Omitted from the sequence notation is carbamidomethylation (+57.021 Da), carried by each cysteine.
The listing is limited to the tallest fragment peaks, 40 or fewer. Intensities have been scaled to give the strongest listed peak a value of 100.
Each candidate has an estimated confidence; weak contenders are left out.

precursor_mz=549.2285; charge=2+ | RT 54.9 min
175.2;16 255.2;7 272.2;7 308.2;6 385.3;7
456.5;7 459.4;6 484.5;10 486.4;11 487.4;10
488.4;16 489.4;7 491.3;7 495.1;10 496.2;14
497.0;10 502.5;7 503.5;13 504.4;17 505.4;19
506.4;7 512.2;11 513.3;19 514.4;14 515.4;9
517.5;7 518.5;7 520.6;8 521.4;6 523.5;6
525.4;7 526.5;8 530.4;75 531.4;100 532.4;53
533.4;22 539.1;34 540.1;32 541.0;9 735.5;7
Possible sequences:
1. SSETQCTER (90%)
Molecular formula: C40H68N14O20S | Monoisotopic mass: 1096.4455 Da | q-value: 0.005 | Stretches of unproven order: S1-R9
Interpreted peaks:
m/z 175.2: b2 or y1

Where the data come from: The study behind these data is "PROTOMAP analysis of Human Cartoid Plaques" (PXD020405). The sample was obtained from Homo sapiens. Experimental condition: material: carotid atherosclerotic plaque tissue; clinical group: carotid atherosclerosis; method: SDS-PAGE in-gel tryptic digest, label-free LC-MS/MS; fraction: gel band 2. The digesting enzyme was trypsin. Ions fragmented via CID. Expect fragment mass errors of up to 0.5 m/z.